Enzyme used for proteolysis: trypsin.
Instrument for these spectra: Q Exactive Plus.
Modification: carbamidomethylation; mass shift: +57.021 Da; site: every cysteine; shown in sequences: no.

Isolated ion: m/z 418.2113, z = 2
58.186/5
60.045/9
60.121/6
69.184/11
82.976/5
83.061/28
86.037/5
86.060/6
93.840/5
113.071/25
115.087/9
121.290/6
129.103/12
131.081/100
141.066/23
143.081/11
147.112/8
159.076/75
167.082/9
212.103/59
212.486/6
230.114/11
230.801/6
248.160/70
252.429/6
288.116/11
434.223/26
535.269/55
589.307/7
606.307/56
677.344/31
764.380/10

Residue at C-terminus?
Lysine, K.

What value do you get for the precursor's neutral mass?
The expression (m/z − 1.00728) × 2 evaluates to 834.408 Da.

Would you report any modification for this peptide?
No, there is none to report.

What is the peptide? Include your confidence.
#1 ASAATGETK: 0.99

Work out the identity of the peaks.
imm(S) 60.045; internal-AA-CO 115.087; y1-H2O 129.103; a2 131.081; b2-H2O 141.066; internal-AA 143.081; y1 147.112; b2 159.076; b3-H2O 212.103; b3 230.114; y2 248.160; internal-TGE 288.116; y4 434.223; y5 535.269; y6 606.307; y7 677.344; y8 764.380

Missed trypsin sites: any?
Missed cleavages: none.